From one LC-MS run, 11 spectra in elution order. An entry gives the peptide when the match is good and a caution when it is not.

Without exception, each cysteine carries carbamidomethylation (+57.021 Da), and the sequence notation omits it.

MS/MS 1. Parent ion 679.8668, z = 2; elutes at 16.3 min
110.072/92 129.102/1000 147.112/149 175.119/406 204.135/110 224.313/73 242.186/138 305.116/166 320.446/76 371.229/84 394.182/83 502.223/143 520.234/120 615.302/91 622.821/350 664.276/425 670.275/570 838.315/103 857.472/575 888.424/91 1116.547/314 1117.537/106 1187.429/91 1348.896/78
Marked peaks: nothing assigned
Top hit: none found
Neutral mass: 1357.719 Da

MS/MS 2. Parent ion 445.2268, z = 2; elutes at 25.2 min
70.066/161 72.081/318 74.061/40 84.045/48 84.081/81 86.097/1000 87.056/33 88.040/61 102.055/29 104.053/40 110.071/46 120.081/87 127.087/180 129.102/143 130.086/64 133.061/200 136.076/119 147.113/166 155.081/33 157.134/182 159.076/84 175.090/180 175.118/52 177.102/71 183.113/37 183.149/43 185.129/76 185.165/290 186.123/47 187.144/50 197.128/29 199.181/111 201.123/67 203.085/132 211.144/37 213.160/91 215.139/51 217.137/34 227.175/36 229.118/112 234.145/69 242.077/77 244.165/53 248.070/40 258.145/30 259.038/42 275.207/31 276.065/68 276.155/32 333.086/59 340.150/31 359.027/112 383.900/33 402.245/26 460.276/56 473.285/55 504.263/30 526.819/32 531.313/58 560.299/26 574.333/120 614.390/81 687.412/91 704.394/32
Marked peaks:
147.113,y1+ +K
234.145,y2+ +S
614.390,y6+
276.065,b2+ +DC
333.086,b3+ +G
129.102,y1-H2O+
130.086,y1-NH3+
88.040,a1+
248.070,a2+
70.066,imm P
84.081,imm K-NH3
86.097,imm L/I
Top hit: DCGIPLSK, weak
Neutral mass: 888.439 Da

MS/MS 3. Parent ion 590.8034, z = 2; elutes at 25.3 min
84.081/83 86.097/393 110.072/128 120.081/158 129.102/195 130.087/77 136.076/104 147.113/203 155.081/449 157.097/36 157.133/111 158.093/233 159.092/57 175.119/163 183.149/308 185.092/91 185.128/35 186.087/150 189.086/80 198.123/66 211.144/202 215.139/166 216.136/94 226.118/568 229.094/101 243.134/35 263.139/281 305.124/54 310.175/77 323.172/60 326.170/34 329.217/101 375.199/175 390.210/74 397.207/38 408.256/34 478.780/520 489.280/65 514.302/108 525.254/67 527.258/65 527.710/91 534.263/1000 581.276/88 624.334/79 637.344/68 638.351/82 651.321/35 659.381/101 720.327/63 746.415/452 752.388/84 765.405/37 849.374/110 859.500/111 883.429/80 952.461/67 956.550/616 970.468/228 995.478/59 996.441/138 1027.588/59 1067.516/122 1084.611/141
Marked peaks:
147.113,y1+ +K
310.175,y2+ +Y
624.334,y5+ +SQV
752.388,y6+ +Q
883.429,y7+ +M
970.468,y8+ +S
1067.516,y9+ +P
534.263,y9++
211.144,b2+ +IP
129.102,y1-H2O+
130.087,y1-NH3+
952.461,y8-H2O+
525.254,y9-H2O++
183.149,a2+
84.081,imm K-NH3
86.097,imm L/I
136.076,imm Y
Top hit: IPSMQSQVYK, strong
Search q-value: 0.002
Neutral mass: 1179.592 Da

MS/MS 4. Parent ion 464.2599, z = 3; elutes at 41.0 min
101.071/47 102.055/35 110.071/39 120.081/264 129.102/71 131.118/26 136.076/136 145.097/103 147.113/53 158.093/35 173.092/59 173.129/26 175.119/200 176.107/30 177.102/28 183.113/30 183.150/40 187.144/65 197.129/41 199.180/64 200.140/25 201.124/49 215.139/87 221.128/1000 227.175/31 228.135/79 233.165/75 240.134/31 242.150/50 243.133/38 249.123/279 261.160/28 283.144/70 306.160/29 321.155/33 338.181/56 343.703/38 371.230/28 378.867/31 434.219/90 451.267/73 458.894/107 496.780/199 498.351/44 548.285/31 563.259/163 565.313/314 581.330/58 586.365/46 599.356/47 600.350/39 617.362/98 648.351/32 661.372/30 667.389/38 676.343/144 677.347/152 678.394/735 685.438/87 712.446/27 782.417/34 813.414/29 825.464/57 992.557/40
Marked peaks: nothing assigned
Top hit: no confident match
Neutral mass: 1389.758 Da

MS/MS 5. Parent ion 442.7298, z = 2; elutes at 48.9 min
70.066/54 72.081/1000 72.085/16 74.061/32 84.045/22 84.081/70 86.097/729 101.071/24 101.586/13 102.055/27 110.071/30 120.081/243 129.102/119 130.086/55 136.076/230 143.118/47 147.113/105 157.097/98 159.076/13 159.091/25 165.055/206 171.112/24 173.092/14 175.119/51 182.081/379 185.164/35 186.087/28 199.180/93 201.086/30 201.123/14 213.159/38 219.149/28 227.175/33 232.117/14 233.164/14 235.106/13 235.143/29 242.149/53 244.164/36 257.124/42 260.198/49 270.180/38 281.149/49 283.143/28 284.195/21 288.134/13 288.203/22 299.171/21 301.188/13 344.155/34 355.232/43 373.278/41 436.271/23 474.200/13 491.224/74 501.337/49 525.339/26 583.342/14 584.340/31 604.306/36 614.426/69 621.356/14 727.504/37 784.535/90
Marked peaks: nothing assigned
Top hit: unknown
Neutral mass: 883.445 Da

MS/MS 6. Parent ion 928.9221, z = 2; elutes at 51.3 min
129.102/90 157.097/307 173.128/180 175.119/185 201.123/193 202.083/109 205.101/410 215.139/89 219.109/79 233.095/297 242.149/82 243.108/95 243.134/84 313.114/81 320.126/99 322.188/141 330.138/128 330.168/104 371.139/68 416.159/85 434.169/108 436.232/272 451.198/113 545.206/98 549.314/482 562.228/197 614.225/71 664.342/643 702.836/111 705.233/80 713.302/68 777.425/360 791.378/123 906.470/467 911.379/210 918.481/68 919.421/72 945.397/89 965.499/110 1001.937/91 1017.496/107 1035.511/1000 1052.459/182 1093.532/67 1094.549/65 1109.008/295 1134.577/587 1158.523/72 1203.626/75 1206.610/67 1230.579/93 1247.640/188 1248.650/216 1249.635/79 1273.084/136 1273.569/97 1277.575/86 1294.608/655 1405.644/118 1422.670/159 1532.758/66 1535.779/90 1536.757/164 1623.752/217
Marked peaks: nothing assigned
Top hit: not identified
Neutral mass: 1855.830 Da

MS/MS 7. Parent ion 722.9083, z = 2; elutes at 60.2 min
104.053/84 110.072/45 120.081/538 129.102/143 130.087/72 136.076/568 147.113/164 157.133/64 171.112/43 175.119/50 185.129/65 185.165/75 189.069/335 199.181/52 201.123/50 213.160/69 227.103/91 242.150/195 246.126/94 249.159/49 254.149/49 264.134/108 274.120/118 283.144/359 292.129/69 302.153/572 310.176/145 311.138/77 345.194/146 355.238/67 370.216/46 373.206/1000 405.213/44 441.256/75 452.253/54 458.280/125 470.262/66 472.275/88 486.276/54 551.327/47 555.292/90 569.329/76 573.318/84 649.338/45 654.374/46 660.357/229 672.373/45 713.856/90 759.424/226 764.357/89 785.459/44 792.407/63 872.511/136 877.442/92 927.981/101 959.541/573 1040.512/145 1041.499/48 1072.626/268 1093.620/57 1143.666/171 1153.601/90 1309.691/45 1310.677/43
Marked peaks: nothing assigned
Top hit: not identified
Neutral mass: 1443.802 Da

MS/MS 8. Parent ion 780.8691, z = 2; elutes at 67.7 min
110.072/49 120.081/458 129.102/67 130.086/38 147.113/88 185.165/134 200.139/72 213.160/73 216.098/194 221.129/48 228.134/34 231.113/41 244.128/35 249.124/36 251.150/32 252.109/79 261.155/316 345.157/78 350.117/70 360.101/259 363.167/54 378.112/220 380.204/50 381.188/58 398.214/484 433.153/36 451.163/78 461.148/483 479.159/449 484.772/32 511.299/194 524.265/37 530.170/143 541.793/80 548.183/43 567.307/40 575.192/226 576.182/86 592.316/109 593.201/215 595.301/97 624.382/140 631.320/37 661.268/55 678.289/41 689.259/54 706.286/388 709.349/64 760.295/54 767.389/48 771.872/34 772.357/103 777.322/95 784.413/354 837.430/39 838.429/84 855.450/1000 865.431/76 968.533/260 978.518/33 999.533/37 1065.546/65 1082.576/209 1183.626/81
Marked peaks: nothing assigned
Top hit: unidentified
Neutral mass: 1559.724 Da

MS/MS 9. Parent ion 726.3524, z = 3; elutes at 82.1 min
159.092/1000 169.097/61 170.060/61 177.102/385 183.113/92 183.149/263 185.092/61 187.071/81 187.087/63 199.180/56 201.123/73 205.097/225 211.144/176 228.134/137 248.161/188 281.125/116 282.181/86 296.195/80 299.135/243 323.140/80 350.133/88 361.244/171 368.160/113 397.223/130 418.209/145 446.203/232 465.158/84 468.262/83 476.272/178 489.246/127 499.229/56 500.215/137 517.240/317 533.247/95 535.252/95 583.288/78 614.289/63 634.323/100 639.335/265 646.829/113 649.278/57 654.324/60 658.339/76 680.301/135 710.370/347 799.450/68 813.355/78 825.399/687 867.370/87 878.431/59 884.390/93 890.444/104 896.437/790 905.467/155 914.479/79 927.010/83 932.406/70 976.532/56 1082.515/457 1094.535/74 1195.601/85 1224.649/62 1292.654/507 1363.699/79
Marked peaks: nothing assigned
Top hit: no reliable match
Neutral mass: 2176.035 Da

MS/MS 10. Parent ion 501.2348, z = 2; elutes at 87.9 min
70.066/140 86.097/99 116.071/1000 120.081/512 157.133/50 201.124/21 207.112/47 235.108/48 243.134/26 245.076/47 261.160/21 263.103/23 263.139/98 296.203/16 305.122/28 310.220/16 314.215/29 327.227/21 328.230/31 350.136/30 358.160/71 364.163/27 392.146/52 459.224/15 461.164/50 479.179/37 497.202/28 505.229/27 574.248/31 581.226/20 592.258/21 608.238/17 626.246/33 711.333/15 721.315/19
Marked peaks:
116.071,y1+ +P
263.139,y2+ +F
235.108,b2+ +FS
497.202,b4+ +FD
626.246,b5+ +E
364.163,b3-H2O+
608.238,b5-H2O+
721.315,b6-H2O+
207.112,a2+
243.134,int. EL
245.076,int. DE
261.160,int. LF
263.103,int. FD
350.136,int. SFD
358.160,int. DEL
392.146,int. FDE
479.179,int. SFDE
505.229,int. FDEL
70.066,imm P
86.097,imm L/I
120.081,imm F
Top hit: FSFDELFP, strong
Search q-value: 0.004
Neutral mass: 1000.455 Da

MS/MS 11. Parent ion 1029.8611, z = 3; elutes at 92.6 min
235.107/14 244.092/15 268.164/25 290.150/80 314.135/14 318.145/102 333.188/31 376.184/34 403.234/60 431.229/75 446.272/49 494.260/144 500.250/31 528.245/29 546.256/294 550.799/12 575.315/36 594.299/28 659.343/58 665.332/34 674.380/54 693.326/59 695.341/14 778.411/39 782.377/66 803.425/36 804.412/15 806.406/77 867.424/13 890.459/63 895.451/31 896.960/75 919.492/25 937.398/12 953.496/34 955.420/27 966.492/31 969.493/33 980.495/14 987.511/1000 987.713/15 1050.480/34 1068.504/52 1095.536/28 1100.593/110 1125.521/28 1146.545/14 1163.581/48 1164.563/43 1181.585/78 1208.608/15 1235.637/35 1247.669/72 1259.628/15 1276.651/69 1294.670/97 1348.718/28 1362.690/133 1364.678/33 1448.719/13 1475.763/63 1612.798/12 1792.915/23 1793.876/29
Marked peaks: nothing assigned
Top hit: no reliable match
Neutral mass: 3086.561 Da
A peptide near this m/z would explain some peaks: GSGLTYNDFIILPGYIDFLPSEVELASR, 3+, precursor 1029.53. Ions: y3+ 333.188, y4+ 446.272, y5+ 575.315, y6+ 674.380, y7+ 803.425, y8+ 890.459, b9+ 955.420, y9+ 987.511, b10+ 1068.504, y10+ 1100.593, b11+ 1181.585, y11+ 1247.669, b12+ 1294.670, y12+ 1362.690, y16+ 1792.915

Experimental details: Sample origin: Psylliodes chrysocephalus. Experimental condition: material: whole body, adult females (pool of 4). The enzyme used for digestion was trypsin. Instrument: Q Exactive (fragmentation by HCD).